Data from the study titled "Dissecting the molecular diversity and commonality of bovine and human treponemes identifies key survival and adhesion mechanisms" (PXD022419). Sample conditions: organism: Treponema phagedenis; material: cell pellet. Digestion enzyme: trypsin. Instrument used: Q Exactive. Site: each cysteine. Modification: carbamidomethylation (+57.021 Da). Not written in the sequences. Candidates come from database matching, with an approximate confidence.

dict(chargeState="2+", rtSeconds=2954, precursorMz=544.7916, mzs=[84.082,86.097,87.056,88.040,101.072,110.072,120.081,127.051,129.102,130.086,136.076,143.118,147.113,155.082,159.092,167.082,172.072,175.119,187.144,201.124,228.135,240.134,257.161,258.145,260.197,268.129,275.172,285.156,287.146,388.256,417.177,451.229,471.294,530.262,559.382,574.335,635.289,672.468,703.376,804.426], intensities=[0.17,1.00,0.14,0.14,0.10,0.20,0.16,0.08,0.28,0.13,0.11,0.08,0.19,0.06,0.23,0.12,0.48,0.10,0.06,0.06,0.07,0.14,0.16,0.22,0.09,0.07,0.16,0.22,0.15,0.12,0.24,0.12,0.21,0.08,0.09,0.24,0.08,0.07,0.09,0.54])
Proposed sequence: NGITEWIQK
Assignment confidence: near certain, 99%
Also possible: none close
PTMs: none | Chemical formula: C49H77N13O15 | Monoisotopic mass: 1087.5662 Da | Intensity explained: 69%
What each peak is: 84.082: Imm-K-NH3 | 86.097: Imm-L/I | 87.056: a1 | 101.072: Imm-Q | 129.102: y1-H2O | 130.086: y1-NH3 | 147.113: y1 | 159.092: Imm-W | 172.072: b2 | 257.161: a3 | 258.145: y2-NH3 | 268.129: b3-NH3 | 275.172: y2 | 285.156: b3 | 388.256: y3 | 417.177: internal TEW | 530.262: internal ITEW | 574.335: y4 | 703.376: y5 | 804.426: y6